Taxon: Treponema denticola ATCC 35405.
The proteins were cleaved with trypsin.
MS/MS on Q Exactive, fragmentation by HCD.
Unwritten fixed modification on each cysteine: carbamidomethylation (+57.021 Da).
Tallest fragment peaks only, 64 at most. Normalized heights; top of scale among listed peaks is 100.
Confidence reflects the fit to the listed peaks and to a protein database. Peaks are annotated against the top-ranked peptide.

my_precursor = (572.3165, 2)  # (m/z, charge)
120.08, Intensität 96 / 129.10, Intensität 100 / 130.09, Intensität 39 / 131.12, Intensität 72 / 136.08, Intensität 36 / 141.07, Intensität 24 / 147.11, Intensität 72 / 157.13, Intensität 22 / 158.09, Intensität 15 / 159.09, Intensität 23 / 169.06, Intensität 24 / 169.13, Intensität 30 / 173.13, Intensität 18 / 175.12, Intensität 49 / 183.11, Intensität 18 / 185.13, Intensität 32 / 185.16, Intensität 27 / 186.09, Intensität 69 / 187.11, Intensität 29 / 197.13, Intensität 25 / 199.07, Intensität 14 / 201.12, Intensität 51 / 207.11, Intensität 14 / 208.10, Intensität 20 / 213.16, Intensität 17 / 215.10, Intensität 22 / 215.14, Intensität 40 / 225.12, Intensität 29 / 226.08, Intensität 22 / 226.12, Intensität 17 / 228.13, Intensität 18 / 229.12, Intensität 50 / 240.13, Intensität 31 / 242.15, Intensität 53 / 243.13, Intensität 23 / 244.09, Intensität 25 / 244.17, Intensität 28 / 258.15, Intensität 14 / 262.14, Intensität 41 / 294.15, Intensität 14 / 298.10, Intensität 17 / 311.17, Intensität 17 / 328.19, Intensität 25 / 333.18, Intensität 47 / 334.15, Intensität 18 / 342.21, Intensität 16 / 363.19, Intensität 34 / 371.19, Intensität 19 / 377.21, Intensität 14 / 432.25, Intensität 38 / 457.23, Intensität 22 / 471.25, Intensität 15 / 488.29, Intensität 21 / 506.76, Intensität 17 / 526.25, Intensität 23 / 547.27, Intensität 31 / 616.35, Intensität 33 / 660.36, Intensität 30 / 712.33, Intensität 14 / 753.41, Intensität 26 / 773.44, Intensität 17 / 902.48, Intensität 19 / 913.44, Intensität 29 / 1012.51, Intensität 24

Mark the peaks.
[(147.11, "y1"), (262.14, "y2"), (333.18, "y3"), (432.25, "y4"), (547.27, "y5"), (660.36, "y6"), (773.44, "y7"), (902.48, "y8"), (242.15, "b2"), (371.19, "b3"), (129.10, "y1-H2O"), (130.09, "y1-NH3"), (225.12, "b2-NH3"), (328.19, "internal LDV"), (471.25, "internal EILD")]

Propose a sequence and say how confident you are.
LQEILDVADK (99%)